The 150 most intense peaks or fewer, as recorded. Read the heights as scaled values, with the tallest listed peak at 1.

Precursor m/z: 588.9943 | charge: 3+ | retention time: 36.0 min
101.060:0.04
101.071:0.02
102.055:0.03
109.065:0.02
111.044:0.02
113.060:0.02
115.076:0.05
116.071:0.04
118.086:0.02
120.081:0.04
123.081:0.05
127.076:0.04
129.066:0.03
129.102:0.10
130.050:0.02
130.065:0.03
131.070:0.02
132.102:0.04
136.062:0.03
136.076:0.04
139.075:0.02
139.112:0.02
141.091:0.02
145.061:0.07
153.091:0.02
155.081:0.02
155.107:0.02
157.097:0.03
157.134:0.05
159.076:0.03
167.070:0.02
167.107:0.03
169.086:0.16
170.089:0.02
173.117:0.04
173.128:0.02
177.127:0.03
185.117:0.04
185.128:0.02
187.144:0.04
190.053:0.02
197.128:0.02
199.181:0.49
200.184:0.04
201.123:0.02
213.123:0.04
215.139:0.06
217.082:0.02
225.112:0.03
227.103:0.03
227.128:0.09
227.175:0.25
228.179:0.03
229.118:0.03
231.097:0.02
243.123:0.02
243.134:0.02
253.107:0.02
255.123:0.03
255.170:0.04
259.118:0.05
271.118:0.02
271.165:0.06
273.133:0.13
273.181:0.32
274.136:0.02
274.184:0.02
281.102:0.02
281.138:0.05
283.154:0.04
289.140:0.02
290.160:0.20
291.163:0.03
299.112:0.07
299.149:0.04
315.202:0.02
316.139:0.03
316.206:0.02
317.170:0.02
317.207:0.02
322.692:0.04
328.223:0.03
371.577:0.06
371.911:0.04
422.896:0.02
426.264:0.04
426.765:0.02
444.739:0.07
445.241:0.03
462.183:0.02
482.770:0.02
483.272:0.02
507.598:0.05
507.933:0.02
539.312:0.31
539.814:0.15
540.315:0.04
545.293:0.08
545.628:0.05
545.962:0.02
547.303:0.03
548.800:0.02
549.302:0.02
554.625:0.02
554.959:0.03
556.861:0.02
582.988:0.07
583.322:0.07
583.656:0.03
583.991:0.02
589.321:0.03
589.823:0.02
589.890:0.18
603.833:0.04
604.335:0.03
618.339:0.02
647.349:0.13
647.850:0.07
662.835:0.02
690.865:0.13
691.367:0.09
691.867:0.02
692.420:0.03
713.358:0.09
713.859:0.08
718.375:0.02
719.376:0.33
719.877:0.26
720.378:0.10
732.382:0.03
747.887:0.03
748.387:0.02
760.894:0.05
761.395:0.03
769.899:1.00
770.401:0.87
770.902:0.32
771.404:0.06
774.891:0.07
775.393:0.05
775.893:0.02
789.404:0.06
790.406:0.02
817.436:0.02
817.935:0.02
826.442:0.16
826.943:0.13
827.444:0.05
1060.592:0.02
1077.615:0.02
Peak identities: imm E at 102.055, y1 at 132.102, int. GS at 145.061, int. TG at 159.076, int. LT-CO at 187.144, int. LT-H2O at 197.128, a2 at 199.181, a2 isotope at 200.184, int. LT at 215.139, int. SE at 217.082, int. EP at 227.103, b2 at 227.175, b2 isotope at 228.179, b3 at 328.223, y8²⁺ at 426.264, y8²⁺ isotope at 426.765, y10²⁺ at 539.312, y10²⁺ isotope at 539.814, y10²⁺ 2nd isotope at 540.315, precursor-H2O³⁺ at 582.988, precursor-H2O³⁺ isotope at 583.322, precursor-H2O³⁺ 2nd isotope at 583.656, precursor-H2O³⁺ 3rd isotope at 583.991, y11²⁺ at 603.833, y11²⁺ isotope at 604.335, y12²⁺ at 647.349, y12²⁺ isotope at 647.850, y13²⁺ at 690.865, y13²⁺ isotope at 691.367, y13²⁺ 2nd isotope at 691.867, y6-NH3 at 692.420, y14²⁺ at 719.376, y14²⁺ isotope at 719.877, y14²⁺ 2nd isotope at 720.378, y15-H2O²⁺ at 760.894, y15-H2O²⁺ isotope at 761.395, y15²⁺ at 769.899, y15²⁺ isotope at 770.401, y15²⁺ 2nd isotope at 770.902, y15²⁺ 3rd isotope at 771.404, b16²⁺ at 817.436, b16²⁺ isotope at 817.935, y16²⁺ at 826.442, y16²⁺ isotope at 826.943, y16²⁺ 2nd isotope at 827.444, y10-NH3 at 1060.592, y10 at 1077.615
First choice: ILTGSSEPEAAPAPRRL
Est. probability: 99%
Other candidates: none
Mods: none
Molecular formula: C76H129N23O25
Backbone bonds with an ion: 9 of 16
Protein match: ProSAAS (Pcsk1n, Q9QXV0)
Protein's organism: Mus musculus
Observed mass: 1763.961 Da

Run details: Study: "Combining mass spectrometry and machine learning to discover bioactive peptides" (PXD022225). The sample material stems from Mus musculus. Heat-stabilized tissue extracted with 0.5% acetic acid or 6 M urea, 10 kDa MWCO filtration, C8 StageTips, no reduction/alkylation; nano-LC C18 160 min gradient on Q Exactive/QE HF, top6 HCD DDA. Experimental condition: material: brain; strain: C57BL/KS; genotype: Lepr db/+; health: lean control; time: age 15 weeks. No digest: the peptides were measured without adding a protease. The data were collected using HCD fragmentation.